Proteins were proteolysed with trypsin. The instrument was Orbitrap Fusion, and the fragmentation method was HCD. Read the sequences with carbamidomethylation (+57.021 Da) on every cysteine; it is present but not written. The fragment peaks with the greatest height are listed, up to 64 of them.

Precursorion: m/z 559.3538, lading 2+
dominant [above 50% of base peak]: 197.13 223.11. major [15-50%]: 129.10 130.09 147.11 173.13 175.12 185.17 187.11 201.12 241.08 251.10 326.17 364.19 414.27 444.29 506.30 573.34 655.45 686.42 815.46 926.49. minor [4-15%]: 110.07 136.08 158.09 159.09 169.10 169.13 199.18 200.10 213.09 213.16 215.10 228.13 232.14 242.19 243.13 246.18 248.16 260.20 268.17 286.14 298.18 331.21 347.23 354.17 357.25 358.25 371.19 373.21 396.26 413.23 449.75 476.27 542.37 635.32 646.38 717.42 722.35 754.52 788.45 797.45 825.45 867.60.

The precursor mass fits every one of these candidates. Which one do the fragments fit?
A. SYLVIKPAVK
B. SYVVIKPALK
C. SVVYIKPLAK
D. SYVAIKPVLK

Answer A: SYLVIKPAVK. How many b and y ions match? 9 for A, 4 for B, 2 for C and 4 for D.

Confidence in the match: 0.99
Ion assignments: y1 = 147.11; y2 = 246.18; y4 = 414.27; y5 = 542.37; y6 = 655.45; y7 = 754.52; y8 = 867.60; b2 = 251.10; b3 = 364.19; y1-H2O = 129.10; y1-NH3 = 130.09; y4-H2O = 396.26; b6-H2O = 686.42; a2 = 223.11; int. PAV = 268.17; immonium Y = 136.08